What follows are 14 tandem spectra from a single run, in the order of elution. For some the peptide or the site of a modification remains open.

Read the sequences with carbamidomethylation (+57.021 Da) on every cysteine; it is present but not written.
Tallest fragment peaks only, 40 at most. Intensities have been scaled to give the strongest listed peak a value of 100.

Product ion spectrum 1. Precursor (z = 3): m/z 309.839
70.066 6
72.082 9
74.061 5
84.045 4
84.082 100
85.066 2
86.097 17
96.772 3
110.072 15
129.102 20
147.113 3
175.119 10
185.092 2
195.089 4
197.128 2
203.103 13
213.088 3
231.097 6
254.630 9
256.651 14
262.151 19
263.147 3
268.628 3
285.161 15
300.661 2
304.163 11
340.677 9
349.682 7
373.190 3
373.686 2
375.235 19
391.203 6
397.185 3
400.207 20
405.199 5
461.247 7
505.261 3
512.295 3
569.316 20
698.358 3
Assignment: KTEGHLSR
P(correct): 99%
Elemental formula: C38H66N14O13; Cleavages seen: 7 of 7; Precursor neutral mass: 926.495 Da
Annotation:
175.119  y1
262.151  y2
375.235  y3
512.295  y4
256.651  y4++
569.316  y5
285.161  y5++
698.358  y6
349.682  y6++
400.207  y7++
340.677  y6-H2O++
391.203  y7-H2O++
268.628  b5-NH3++
304.163  p-NH3+++
195.089  int. GH
203.103  int. TE-CO
213.088  int. TE-H2O
231.097  int. TE
74.061  imm(T)
84.045  imm(E-H2O)
84.082  imm(K-NH3)
86.097  imm(L/I)
110.072  imm(H)

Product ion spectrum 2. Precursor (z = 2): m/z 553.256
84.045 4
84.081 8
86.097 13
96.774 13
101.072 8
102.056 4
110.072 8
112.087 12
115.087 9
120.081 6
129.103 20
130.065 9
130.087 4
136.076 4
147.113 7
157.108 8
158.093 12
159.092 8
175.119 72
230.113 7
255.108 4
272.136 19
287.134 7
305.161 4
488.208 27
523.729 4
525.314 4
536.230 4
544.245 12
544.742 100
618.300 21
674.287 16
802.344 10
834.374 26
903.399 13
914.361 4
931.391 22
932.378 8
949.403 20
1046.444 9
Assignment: RDSEWQER
P(correct): 99%
Elemental formula: C45H68N16O17; Cleavages seen: 6 of 7; Precursor neutral mass: 1104.497 Da
Annotation:
175.119  y1
618.300  y4
834.374  y6
949.403  y7
272.136  b2
488.208  b4
674.287  b5
802.344  b6
931.391  b7
157.108  y1-H2O
158.093  y1-NH3
287.134  y2-NH3
932.378  y7-NH3
255.108  b2-NH3
914.361  b7-NH3
903.399  a7
544.245  p-H2O++
544.742  p-NH3++
84.045  imm(E-H2O)
101.072  imm(Q)
102.056  imm(E)
112.087  imm(R-NH3)
159.092  imm(W)

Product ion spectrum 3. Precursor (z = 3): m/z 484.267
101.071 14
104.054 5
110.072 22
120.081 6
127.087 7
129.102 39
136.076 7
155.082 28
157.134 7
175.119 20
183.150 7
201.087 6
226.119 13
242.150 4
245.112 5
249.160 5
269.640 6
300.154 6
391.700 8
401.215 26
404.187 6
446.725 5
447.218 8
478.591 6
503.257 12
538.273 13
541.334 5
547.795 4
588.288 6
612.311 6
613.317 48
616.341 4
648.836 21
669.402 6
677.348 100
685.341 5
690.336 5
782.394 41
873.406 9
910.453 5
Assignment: KVEALQPFHPER
P(correct): 99%
Elemental formula: C66H103N19O18; Cleavages seen: 8 of 11; Precursor neutral mass: 1449.779 Da
Annotation:
175.119  y1
401.215  y3
538.273  y4
269.640  y4++
685.341  y5
782.394  y6
391.700  y6++
910.453  y7
547.795  y9++
612.311  y10++
541.334  b5
446.725  y7-H2O++
447.218  y7-NH3++
478.591  p-NH3+++
300.154  int. VEA
101.071  imm(Q)
110.072  imm(H)
120.081  imm(F)

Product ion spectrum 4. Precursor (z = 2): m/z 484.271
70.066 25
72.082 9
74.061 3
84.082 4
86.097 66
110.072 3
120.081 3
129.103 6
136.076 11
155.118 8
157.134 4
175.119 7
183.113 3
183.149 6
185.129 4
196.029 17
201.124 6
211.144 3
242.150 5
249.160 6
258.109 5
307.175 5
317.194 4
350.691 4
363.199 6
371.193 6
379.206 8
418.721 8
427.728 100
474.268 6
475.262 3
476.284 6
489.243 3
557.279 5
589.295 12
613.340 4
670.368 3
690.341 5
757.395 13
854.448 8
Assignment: IPGSHISTR
P(correct): 99%
Elemental formula: C41H70N14O13; Cleavages seen: 7 of 8; Precursor neutral mass: 966.527 Da
Annotation:
175.119  y1
363.199  y3
476.284  y4
613.340  y5
307.175  y5++
350.691  y6++
757.395  y7
379.206  y7++
854.448  y8
427.728  y8++
211.144  b2
418.721  y8-H2O++
183.149  a2
475.262  p-H2O++
183.113  int. IS-H2O
201.124  int. IS
70.066  imm(P)
74.061  imm(T)
86.097  imm(L/I)
110.072  imm(H)

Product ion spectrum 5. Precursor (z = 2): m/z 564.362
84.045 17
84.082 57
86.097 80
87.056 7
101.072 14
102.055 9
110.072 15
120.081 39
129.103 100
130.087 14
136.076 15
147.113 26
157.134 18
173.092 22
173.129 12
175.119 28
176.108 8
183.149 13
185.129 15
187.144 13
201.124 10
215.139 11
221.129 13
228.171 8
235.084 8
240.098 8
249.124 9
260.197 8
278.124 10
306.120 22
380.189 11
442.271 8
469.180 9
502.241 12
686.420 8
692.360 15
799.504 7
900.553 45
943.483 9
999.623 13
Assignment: KVTIQVQALK
P(correct): 99%
Elemental formula: C51H94N14O14; Cleavages seen: 6 of 9; Precursor neutral mass: 1126.709 Da
Annotation:
147.113  y1
260.197  y2
686.420  y6
799.504  y7
900.553  y8
999.623  y9
228.171  b2
129.103  y1-H2O
130.087  y1-NH3
442.271  y4-NH3
84.045  imm(Q-NH3)
84.082  imm(K-NH3)
86.097  imm(L/I)
101.072  imm(Q)

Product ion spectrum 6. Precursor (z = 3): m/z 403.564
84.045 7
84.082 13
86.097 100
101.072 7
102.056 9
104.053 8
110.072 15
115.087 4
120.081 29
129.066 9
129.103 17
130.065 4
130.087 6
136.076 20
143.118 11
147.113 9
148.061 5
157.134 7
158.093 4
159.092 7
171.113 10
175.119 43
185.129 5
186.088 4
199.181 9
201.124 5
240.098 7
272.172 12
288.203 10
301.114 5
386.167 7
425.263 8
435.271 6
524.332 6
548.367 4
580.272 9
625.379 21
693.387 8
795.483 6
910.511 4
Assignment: LGGADGITVHLR
P(correct): 99%
Elemental formula: C52H89N17O16; Cleavages seen: 8 of 11; Precursor neutral mass: 1207.670 Da
Annotation:
175.119  y1
288.203  y2
425.263  y3
524.332  y4
625.379  y5
795.483  y7
910.511  y8
171.113  b2
158.093  y1-NH3
143.118  a2
101.072  int. GA-CO
129.066  int. GA
186.088  int. GGA
201.124  int. TV
301.114  int. GGAD
86.097  imm(L/I)
110.072  imm(H)

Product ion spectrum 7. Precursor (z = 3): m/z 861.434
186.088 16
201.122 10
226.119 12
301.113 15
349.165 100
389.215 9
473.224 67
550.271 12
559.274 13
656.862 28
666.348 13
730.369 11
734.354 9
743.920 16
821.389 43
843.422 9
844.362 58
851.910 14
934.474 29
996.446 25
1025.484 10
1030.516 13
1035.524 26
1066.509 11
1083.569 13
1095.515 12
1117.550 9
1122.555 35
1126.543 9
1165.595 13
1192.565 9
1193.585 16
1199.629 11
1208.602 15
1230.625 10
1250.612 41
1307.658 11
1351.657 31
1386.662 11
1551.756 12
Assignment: DKGSGKEQSISITGASTLSDNEVEK at M+2
P(correct): 90%
Elemental formula: C105H178N30O45; Cleavages seen: 6 of 24; Precursor neutral mass: 2581.280 Da (M+2 peak)
Annotation:
1192.565  y11
1030.516  b10
1117.550  b11
559.274  b11++
1230.625  b12
666.348  b13++
730.369  b15++
226.119  b2-H2O
550.271  b11-H2O++

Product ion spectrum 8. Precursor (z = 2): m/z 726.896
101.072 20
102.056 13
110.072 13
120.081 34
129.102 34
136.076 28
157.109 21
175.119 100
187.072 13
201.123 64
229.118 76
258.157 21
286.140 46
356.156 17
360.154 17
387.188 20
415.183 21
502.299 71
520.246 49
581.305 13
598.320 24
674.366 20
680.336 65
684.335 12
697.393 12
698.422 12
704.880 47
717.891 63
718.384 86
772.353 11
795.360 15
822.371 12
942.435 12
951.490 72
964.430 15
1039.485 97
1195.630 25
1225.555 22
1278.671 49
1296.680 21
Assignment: RTPPELAADIVDR
P(correct): 90%
Elemental formula: C62H105N19O21; Cleavages seen: 5 of 12; Precursor neutral mass: 1451.777 Da
Annotation:
175.119  y1
502.299  y4
1195.630  y11
598.320  y11++
1296.680  y12
258.157  b2
581.305  b5
951.490  b9
1278.671  b12
157.109  y1-H2O
717.891  p-H2O++
718.384  p-NH3++
102.056  imm(E)

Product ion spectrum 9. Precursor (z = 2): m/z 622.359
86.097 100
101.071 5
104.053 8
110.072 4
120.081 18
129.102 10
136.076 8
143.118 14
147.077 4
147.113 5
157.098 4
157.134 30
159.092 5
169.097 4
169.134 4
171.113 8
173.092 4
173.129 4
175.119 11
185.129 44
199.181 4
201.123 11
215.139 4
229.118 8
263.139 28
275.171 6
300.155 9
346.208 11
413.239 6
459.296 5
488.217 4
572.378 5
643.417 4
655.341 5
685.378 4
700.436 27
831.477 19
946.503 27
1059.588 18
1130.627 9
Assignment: IALDMGALIAGAK
P(correct): 99%
Elemental formula: C55H98N14O16S; Cleavages seen: 11 of 12; Precursor neutral mass: 1242.703 Da
Annotation:
147.113  y1
275.171  y3
346.208  y4
459.296  y5
572.378  y6
643.417  y7
700.436  y8
831.477  y9
946.503  y10
1059.588  y11
1130.627  y12
185.129  b2
413.239  b4
129.102  y1-H2O
201.123  y2-NH3
157.134  a2
229.118  int. LD
300.155  int. ALD
86.097  imm(L/I)
104.053  imm(M)

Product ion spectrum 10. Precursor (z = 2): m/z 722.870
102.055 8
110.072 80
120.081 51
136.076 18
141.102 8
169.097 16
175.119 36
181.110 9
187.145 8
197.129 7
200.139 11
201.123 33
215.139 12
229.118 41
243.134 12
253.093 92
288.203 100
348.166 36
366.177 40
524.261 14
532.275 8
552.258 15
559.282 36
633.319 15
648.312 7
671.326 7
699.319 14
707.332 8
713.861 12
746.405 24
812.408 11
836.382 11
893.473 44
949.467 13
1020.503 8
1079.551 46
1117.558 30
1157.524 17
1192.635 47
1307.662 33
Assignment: HDLWFLTEDIR
P(correct): 99%
Elemental formula: C67H97N17O19; Cleavages seen: 9 of 10; Precursor neutral mass: 1443.725 Da
Annotation:
175.119  y1
288.203  y2
532.275  y4
633.319  y5
746.405  y6
893.473  y7
1079.551  y8
1192.635  y9
1307.662  y10
253.093  b2
366.177  b3
552.258  b4
699.319  b5
812.408  b6
1157.524  b9
348.166  b3-H2O
524.261  a4
671.326  a5
713.861  p-H2O++
187.145  int. LT-CO
197.129  int. LT-H2O
201.123  int. DL-CO
215.139  int. LT
229.118  int. DL
102.055  imm(E)
110.072  imm(H)
120.081  imm(F)

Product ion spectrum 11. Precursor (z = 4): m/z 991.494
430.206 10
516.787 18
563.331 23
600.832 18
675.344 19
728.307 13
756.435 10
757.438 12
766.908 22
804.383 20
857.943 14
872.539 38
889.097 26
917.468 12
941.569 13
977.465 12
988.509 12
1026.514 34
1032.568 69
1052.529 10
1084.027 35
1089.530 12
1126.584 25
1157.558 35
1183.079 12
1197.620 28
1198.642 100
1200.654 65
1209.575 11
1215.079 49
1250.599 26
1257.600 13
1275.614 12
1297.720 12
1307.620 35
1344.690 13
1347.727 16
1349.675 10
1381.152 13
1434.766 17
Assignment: AIQLHPLVCPAFNADFDGDQM(+15.99)AVHVPLAIEAQTEAR at M+2
P(correct): 90%
Elemental formula: C174H270N48O54S2; Cleavages seen: 17 of 35; Precursor neutral mass: 3961.947 Da (M+2 peak)
Annotation:
675.344  y6
804.383  y7
917.468  y8
988.509  y9
1198.642  y11
1297.720  y12
1434.766  y13
1026.514  y19++
1084.027  y20++
1157.558  y21++
1215.079  y22++
1250.599  y23++
1307.620  y24++
1381.152  y25++
563.331  b5
872.539  b8
1032.568  b9
516.787  b9++
1200.654  b11
600.832  b11++
1347.727  b12
766.908  b14++
1183.079  y22-CH4SO++
1275.614  y24-CH4SO++
756.435  b7-NH3
430.206  int. PAFN
757.438  b7-NH3 isotope

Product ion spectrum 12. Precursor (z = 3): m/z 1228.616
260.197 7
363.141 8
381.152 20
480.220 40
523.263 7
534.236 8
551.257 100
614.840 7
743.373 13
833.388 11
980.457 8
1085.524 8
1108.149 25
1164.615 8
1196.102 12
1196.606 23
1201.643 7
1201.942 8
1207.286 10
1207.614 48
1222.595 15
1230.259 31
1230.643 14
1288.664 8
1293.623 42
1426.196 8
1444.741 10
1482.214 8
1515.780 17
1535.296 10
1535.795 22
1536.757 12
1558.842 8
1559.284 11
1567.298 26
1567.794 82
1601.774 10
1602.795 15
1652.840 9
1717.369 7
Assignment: HNEVAPGQFEIAPFFEAANVASDH(+15.99)QQLIM(+15.99)TVLK
P(correct): 35%
Precursor neutral mass: 3682.826 Da
Annotation:
260.197  y2
1444.741  y12
1515.780  y13
1196.102  y21++
1567.298  y28++
1602.795  y29++
381.152  b3
480.220  b4
551.257  b5
833.388  b8
980.457  b9
1222.595  b11
1293.623  b12
1535.296  y28-CH4SO++
363.141  b3-H2O
534.236  b5-NH3
523.263  a5
1196.606  y21++ isotope
1535.795  y28-CH4SO++ isotope
1567.794  y28++ isotope

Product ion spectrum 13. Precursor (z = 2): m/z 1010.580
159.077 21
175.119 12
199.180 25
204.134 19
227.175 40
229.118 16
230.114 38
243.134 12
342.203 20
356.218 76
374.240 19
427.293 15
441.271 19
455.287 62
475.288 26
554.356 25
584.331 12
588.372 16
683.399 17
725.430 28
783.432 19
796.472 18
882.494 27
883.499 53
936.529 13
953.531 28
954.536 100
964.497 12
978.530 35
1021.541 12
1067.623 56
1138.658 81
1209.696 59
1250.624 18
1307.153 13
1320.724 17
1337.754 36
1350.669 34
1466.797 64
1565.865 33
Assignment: ILEVVEQAAIASAHLTGLGK
P(correct): 99%
Elemental formula: C90H154N24O28; Cleavages seen: 16 of 19; Precursor neutral mass: 2019.145 Da
Annotation:
204.134  y2
374.240  y4
475.288  y5
588.372  y6
725.430  y7
796.472  y8
883.499  y9
954.536  y10
1067.623  y11
1138.658  y12
1209.696  y13
1337.754  y14
1466.797  y15
1565.865  y16
783.432  y16++
227.175  b2
356.218  b3
455.287  b4
554.356  b5
683.399  b6
882.494  b8
953.531  b9
936.529  y10-H2O
1320.724  y14-NH3
199.180  a2
427.293  a4
159.077  int. AS
229.118  int. EV
230.114  int. ASA
243.134  int. LE
342.203  int. LEV
441.271  int. LEVV

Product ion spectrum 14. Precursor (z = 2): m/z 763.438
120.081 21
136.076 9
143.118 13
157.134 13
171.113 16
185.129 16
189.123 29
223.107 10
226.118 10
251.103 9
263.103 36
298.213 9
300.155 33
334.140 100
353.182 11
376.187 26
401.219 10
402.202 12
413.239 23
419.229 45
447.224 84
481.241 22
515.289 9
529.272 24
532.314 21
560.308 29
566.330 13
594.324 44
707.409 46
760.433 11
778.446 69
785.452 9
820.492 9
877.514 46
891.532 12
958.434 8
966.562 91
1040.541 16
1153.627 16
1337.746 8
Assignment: FDAILPPGTGAILAVA
P(correct): 90%
Elemental formula: C72H116N16O20; Cleavages seen: 7 of 15; Precursor neutral mass: 1524.861 Da
Annotation:
189.123  y2
966.562  y11
263.103  b2
334.140  b3
447.224  b4
560.308  b5
1040.541  b11
1153.627  b12
1337.746  b14
171.113  y2-H2O
419.229  a4
532.314  a5
157.134  int. AI-CO
185.129  int. AI
298.213  int. AIL
300.155  int. DAI
353.182  int. PPGT
413.239  int. DAIL
481.241  int. PPGTGA
120.081  imm(F)

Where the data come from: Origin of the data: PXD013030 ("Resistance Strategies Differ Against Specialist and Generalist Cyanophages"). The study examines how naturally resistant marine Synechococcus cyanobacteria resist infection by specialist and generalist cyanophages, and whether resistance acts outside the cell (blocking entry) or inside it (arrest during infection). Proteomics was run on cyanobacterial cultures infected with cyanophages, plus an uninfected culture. The sample: organism: Synechococcus; treatment: cyanophage infection. The proteins were cleaved with trypsin. Acquisition: HCD on Q Exactive.